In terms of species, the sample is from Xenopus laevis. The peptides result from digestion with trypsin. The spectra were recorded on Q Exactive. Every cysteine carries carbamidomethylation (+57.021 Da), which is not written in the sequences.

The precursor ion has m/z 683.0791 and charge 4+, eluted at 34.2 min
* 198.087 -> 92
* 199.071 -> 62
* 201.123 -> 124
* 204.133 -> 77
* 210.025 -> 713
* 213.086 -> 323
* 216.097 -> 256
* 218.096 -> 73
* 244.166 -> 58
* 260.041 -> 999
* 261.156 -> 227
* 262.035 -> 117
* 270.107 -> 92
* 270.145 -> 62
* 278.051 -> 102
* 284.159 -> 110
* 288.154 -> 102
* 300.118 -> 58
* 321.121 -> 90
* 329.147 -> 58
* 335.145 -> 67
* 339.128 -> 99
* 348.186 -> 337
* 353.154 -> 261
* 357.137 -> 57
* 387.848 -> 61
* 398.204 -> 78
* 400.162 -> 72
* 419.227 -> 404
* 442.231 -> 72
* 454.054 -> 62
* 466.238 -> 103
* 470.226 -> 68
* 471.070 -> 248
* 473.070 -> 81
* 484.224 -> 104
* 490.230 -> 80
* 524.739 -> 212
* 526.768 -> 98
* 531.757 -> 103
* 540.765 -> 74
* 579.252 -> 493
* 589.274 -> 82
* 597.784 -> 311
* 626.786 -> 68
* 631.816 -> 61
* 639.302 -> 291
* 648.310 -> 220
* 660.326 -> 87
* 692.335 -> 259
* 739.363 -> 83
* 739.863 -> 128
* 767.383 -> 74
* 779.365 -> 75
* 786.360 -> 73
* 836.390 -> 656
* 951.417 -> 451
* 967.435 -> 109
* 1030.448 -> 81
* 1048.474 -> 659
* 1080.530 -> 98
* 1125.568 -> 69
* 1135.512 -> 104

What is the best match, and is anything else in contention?
* TNHIGHSGYLNTVTVSPDGSLCASGGK (firm, 99%)

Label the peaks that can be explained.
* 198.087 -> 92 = b2-H2O
* 199.071 -> 62 = b2-NH3
* 201.123 -> 124 = internal-TV
* 204.133 -> 77 = y2
* 210.025 -> 713 = unassigned
* 213.086 -> 323 = internal-PD
* 216.097 -> 256 = b2
* 218.096 -> 73 = unassigned
* 244.166 -> 58 = unassigned
* 260.041 -> 999 = unassigned
* 261.156 -> 227 = y3
* 262.035 -> 117 = unassigned
* 270.107 -> 92 = internal-PDG
* 270.145 -> 62 = internal-TVS-H2O
* 278.051 -> 102 = unassigned
* 284.159 -> 110 = internal-VSP
* 288.154 -> 102 = internal-TVS
* 300.118 -> 58 = internal-SPD
* 321.121 -> 90 = unassigned
* 329.147 -> 58 = unassigned
* 335.145 -> 67 = b3-H2O
* 339.128 -> 99 = unassigned
* 348.186 -> 337 = y4
* 353.154 -> 261 = b3
* 357.137 -> 57 = internal-SPDG
* 387.848 -> 61 = unassigned
* 398.204 -> 78 = unassigned
* 400.162 -> 72 = unassigned
* 419.227 -> 404 = y5
* 442.231 -> 72 = unassigned
* 454.054 -> 62 = unassigned
* 466.238 -> 103 = b4
* 470.226 -> 68 = internal-PDGSL
* 471.070 -> 248 = unassigned
* 473.070 -> 81 = unassigned
* 484.224 -> 104 = b9^2+
* 490.230 -> 80 = unassigned
* 524.739 -> 212 = y11^2+
* 526.768 -> 98 = unassigned
* 531.757 -> 103 = b10-H2O^2+
* 540.765 -> 74 = b10^2+
* 579.252 -> 493 = y6
* 589.274 -> 82 = b11-NH3^2+
* 597.784 -> 311 = b11^2+
* 626.786 -> 68 = unassigned
* 631.816 -> 61 = unassigned
* 639.302 -> 291 = b12-H2O^2+
* 648.310 -> 220 = b12^2+
* 660.326 -> 87 = b6
* 692.335 -> 259 = y7
* 739.363 -> 83 = b14-H2O^2+
* 739.863 -> 128 = b14-NH3^2+
* 767.383 -> 74 = unassigned
* 779.365 -> 75 = y8
* 786.360 -> 73 = b8-H2O
* 836.390 -> 656 = y9
* 951.417 -> 451 = y10
* 967.435 -> 109 = b9
* 1030.448 -> 81 = y11-H2O
* 1048.474 -> 659 = y11
* 1080.530 -> 98 = b10
* 1125.568 -> 69 = unassigned
* 1135.512 -> 104 = y12

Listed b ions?
b2, b3, b4, b6, b9, b10, b11 and b12.

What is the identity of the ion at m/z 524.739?
m/z: 524.739 | Ion: y11^2+ | Description: the last 11 residues (PDGSLCASGGK), charge 2+

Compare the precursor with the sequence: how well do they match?
The calculated m/z comes out at 683.0791, for an error of -0.1 ppm.

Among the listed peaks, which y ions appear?
y2, y3, y4, y5, y6, y7, y8, y9, y10, y11 and y12.